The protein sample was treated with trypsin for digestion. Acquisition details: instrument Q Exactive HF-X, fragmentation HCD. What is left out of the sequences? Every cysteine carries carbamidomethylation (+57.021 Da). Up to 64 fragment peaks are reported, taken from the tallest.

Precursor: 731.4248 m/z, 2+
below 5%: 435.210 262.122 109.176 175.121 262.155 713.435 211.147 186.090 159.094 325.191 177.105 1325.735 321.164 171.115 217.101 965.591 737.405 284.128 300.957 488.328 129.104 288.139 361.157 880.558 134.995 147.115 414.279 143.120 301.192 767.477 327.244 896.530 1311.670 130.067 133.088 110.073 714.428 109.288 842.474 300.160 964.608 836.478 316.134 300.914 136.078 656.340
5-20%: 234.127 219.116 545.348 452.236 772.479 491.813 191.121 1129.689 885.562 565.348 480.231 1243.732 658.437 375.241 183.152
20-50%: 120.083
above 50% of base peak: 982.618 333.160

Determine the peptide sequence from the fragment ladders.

The precursor m/z of 731.4248 at charge 2+ translates to a neutral mass of 1460.835 Da.

y-ion ladder, read starting at the C-terminus, from H2O plus a proton (19.018):
y1 175.121: +156.103 = R
y2 262.155: +87.034 = S
y3 375.241: +113.086 = L/I
y4 488.328: +113.087 = L/I
y5 545.348: +57.020 = G
y6 658.437: +113.089 = L/I
y7 772.479: +114.042 = N
y8 885.562: +113.083 = L/I
y9 982.618: +97.056 = P
y10 1129.689: +147.071 = F
y11 1243.732: +114.043 = N
Gap between the last y ion and the whole peptide (MH+): 218.11 = tentatively A + F, order unknown

b series, reading in from the N-terminus, initial value a proton (1.007):
b2 219.116: +218.109 = tentatively A + F, order unknown
b3 333.160: +114.044 = N
b4 480.231: +147.071 = F

Reading, N- to C-terminus: [218.109]NFPLNLGLLSR (unresolved stretches are given as masses). Any L could be I.

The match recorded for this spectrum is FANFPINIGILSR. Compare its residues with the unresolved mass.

218.109 = FA (calculated 218.106)
Its calculated mass is 1460.814 Da, and the precursor gives 1460.835.

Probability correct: 99%
Explained peaks: imm. F = 120.083, int(IG-CO) = 143.120, int(IG) = 171.115, y1 = 175.121, int(PI-CO) = 183.152, int(AN) = 186.090, a2 = 191.121, int(PI) = 211.147, b2 = 219.116, int(NF-CO) = 234.127, int(NF) = 262.122, y2 = 262.155, b3-NH3 = 316.134, int(PIN) = 325.191, b3 = 333.160, y3 = 375.241, a4 = 452.236, b4 = 480.231, y4 = 488.328, y9 2+ = 491.813, y5 = 545.348, y10 2+ = 565.348, y6 = 658.437, y7 = 772.479, y8 = 885.562, y9-H2O = 964.608, y9-NH3 = 965.591, y9 = 982.618, y10 = 1129.689, y11 = 1243.732